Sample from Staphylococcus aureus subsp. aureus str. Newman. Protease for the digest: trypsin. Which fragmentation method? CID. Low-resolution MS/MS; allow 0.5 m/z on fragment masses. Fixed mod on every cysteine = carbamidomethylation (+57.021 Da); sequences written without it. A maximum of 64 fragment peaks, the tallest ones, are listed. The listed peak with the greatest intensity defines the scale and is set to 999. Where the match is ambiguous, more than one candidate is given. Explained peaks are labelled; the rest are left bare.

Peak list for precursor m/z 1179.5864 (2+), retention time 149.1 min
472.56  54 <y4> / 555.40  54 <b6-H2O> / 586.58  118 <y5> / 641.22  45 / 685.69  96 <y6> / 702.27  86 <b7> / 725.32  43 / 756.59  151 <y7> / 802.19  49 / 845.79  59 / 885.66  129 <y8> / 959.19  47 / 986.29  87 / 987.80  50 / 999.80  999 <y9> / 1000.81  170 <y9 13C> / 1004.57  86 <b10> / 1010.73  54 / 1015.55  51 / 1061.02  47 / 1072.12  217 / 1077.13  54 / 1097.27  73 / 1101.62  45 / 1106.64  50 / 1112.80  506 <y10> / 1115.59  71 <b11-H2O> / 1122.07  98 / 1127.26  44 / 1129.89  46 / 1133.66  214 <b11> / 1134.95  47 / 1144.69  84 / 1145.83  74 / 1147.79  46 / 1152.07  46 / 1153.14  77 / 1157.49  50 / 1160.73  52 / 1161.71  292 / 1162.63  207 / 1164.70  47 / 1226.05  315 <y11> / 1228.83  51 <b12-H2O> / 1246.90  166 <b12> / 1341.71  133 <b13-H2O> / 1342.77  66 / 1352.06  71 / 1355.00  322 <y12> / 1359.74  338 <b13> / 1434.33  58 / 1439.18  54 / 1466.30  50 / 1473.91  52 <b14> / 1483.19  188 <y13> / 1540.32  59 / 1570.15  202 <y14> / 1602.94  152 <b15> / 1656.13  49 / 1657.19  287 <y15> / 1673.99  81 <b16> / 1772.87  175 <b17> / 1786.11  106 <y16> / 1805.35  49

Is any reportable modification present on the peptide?
No modification to report.

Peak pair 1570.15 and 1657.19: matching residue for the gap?
Measured gap 87.04 versus residue mass 87.03: a match to serine (S).

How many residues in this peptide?
The peptide is 22 residues long.

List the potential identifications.
- AAADDEESSQELINEAVNLLVK 99%

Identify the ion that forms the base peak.
The identity of the m/z 999.80 peak is y9: the last 9 residues (NEAVNLLVK), charge 1+.

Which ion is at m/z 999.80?
m/z 999.80 is assigned as y9, that is, the last 9 residues (NEAVNLLVK), charge 1+.

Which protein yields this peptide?
Persulfide-sensing transcriptional repressor CstR (Q9S0M7), residues 65 to 86.

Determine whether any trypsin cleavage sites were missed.
Missed sites: 0.